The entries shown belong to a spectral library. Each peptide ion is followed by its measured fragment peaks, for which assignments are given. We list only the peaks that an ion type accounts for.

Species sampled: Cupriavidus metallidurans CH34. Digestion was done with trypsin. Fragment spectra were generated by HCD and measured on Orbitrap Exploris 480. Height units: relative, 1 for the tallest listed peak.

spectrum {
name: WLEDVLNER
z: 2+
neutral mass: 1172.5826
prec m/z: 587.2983
ProductMz	Abundance	Annotation
158.0929	0.11	y1-NH3
159.0917	0.91	imm(W)
175.1189	0.47	y1
272.1754	0.70	a2
300.1685	0.12	b2
304.1616	0.12	y2
418.2031	0.12	y3
531.2871	0.42	y4
630.3542	0.49	y5
745.3812	0.47	y6
856.4152	0.14	y7-H2O
857.3997	0.09	y7-NH3
874.4290	1.00	y7
987.5073	0.59	y8
}
Estimated confidence: firm

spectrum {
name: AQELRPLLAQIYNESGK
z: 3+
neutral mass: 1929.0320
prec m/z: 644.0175
ProductMz	Abundance	Annotation
157.1335	0.09	LA-CO internal
172.1079	0.07	a2
183.0761	0.59	b2-NH3
183.1488	0.17	PL-CO internal
185.1285	0.05	LA internal
186.1244	0.12	y2-H2O
200.1029	0.89	b2
204.1342	0.35	y2
211.1433	0.13	PL internal
214.1540	0.07	QI-CO internal
215.1382	0.07	EL-CO internal
242.1506	0.10	QI internal
243.1346	0.05	EL internal
244.0933	0.14	NE internal
278.1139	0.13	YN internal
291.1660	0.65	y3
313.1859	0.10	LAQ internal
329.1471	0.13	b3
331.1258	0.08	NES internal
348.1958	0.07	b6(2+)
402.1988	0.14	y4-H2O
404.7394	0.08	b7(2+)
420.2093	0.25	y4
460.7273	0.14	y8-H2O(2+)
517.2265	0.10	y5-NH3
534.2510	0.56	y5
598.3323	0.26	b5
679.2946	0.07	y6-H2O
697.3150	1.00	y6
744.9099	0.05	y13(2+)
780.4726	0.11	a7
801.4540	0.21	y14(2+)
808.4701	0.46	b7
810.3887	0.49	y7
857.4635	0.20	y15-NH3(2+)
865.9774	0.36	y15(2+)
904.5132	0.08	b8-NH3
920.4501	0.08	y8-H2O
938.4599	0.16	y8
964.5947	0.20	a9
992.5970	0.48	b9
1009.4792	0.19	y9
1092.6523	0.12	a10
1120.6466	0.39	b10
}
Estimated confidence: firm

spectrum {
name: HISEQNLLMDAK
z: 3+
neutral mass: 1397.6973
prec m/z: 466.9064
ProductMz	Abundance	Annotation
147.1129	0.52	y1
200.1382	0.19	y2-H2O
201.1236	0.29	y2-NH3
218.1505	1.00	y2
223.1557	0.87	a2
251.1501	0.86	b2
320.1688	0.14	b3-H2O
333.1768	0.45	y3
464.2157	0.53	y4
577.3036	0.58	y5
595.2883	0.30	b5
690.3794	0.18	y6
709.3271	0.24	b6
}
Estimated confidence: firm

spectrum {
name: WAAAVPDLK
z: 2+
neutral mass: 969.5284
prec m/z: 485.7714
ProductMz	Abundance	Annotation
129.1022	0.42	y1-H2O
130.0864	0.17	y1-NH3
147.1124	0.36	y1
159.0914	0.92	imm(W)
214.1183	0.15	AAA internal
230.1316	0.26	a2
242.1490	0.08	AAV internal
258.1232	0.23	b2
260.1961	0.50	y2
375.2206	0.07	y3
454.2623	0.12	y4-H2O
472.2766	1.00	y4
642.3805	0.11	y6
713.4190	0.21	y7
784.4565	0.17	y8
}
Estimated confidence: firm